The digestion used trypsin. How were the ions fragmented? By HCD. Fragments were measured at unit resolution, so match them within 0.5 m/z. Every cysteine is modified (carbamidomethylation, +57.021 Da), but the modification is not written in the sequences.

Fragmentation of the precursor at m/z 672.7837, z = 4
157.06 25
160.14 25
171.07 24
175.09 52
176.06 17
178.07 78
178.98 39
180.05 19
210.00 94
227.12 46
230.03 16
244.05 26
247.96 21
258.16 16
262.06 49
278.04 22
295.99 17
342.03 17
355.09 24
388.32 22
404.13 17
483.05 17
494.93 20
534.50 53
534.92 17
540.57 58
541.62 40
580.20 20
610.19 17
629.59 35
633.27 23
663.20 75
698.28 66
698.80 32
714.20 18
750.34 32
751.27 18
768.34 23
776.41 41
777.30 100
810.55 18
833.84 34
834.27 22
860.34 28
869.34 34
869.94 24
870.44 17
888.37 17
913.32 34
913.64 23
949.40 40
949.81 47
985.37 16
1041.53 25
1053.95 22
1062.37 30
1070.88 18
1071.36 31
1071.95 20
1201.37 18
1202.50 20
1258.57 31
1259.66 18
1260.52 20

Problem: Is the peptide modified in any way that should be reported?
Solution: No, none.

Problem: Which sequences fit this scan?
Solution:
  TCSAQDQCALGTHGCQHICVNDR (confidence 0.99)

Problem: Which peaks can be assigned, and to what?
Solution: 157.06 is y1-H2O, 175.09 is y1, 244.05 is b2-H2O, 262.06 is b2, 404.13 is y3, 580.20 is y15+++, 663.20 is y5 or b6, 698.28 is y11++, 768.34 is y13-H2O++, 776.41 is y6, 777.30 is y13++, 833.84 is y14++, 869.34 is y15++, 888.37 is b16++, 913.32 is y7, 949.81 is y16++, 1041.53 is y8, 1071.36 is y18++, 1201.37 is y9, 1258.57 is y10, 1259.66 is y10 13C

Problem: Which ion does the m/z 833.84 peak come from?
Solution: The m/z 833.84 peak is y14++, meaning the last 14 residues (LGTHGCQHICVNDR), charge 2+.

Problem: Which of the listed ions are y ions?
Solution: y1, y3, y6, y7, y8, y9, y10, y11, y13, y14, y15, y16 and y18.